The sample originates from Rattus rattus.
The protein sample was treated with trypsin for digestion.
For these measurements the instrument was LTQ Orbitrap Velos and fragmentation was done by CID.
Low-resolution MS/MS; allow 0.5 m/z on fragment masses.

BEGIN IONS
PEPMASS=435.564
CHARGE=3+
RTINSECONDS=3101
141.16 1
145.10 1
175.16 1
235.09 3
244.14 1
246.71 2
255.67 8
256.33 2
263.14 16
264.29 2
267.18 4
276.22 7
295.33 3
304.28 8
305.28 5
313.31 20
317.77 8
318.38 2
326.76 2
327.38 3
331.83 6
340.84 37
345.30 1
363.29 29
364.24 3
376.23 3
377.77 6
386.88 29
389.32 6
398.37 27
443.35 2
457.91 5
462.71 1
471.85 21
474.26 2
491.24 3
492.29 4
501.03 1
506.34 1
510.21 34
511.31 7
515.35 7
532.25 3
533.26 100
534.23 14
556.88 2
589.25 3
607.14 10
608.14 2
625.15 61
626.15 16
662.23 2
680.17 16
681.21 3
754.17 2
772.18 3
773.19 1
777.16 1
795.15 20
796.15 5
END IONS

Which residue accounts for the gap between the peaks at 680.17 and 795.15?
The two peaks differ by 114.98; this matches aspartate (D), residue mass 115.03.

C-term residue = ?
Residue: arginine (R).

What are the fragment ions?
276.22  y2 +TR
363.29  y3 +S
510.21  y4 +F
255.67  y4++
625.15  y5 +D
313.31  y5++
772.18  y6 +F
386.88  y6++
443.35  y7++ +L
533.26  b2 +[iTRAQ8plex]-DL
680.17  b3 +F
340.84  b3++
795.15  b4 +D
398.37  b4++
471.85  b5++ +F
607.14  y5-H2O
364.24  y3 13C
511.31  y4 13C
534.23  b2 13C
608.14  y5-H2O 13C
626.15  y5 13C
681.21  b3 13C
773.19  y6 13C
796.15  b4 13C

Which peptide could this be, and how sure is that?
[iTRAQ8plex]-DLFDFSTR, probability 99%

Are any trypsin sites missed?
No missed cleavages.

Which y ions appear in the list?
y2, y3, y4, y5, y6 and y7.

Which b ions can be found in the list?
b2, b3, b4 and b5.